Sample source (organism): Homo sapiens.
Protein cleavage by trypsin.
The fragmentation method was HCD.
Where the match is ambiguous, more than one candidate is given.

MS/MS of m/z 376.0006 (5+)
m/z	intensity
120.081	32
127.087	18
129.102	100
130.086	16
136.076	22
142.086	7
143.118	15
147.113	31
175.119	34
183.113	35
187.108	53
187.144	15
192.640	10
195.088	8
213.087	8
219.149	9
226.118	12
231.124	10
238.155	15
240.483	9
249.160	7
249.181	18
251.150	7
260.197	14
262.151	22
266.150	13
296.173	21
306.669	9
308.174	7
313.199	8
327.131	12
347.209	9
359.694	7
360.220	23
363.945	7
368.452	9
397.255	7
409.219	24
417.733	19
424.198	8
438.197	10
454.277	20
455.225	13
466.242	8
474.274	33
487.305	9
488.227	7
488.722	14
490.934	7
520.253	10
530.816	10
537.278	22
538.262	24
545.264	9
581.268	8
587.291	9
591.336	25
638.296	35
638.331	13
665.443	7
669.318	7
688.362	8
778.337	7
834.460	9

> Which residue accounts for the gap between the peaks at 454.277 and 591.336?
That is a gap of 137.059, so it matches histidine (H) (residue mass 137.059).

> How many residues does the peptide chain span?
16 residues in total.

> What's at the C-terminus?
Residue: lysine (K).

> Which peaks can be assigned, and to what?
mz,ion
147.113,y1
260.197,y2
397.255,y3
454.277,y4
591.336,y5
296.173,y5(2+)
360.220,y6(2+)
240.483,y6(3+)
834.460,y7
417.733,y7(2+)
474.274,y8(2+)
530.816,y9(2+)
669.318,b6
129.102,y1-18
130.086,y1-17
409.219,y7-17(2+)
187.108,a2
308.174,int. GHL
327.131,int. PDN
455.225,int. KPDN

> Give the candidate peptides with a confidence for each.
DVKPDNM(ox)LLDKHGHLK, 0.99

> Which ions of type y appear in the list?
y1, y2, y3, y4, y5, y6, y7, y8 and y9.

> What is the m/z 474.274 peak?
m/z 474.274: y8(2+), the last 8 residues (LDKHGHLK), charge 2+.

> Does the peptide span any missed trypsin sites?
n = 1; after K11.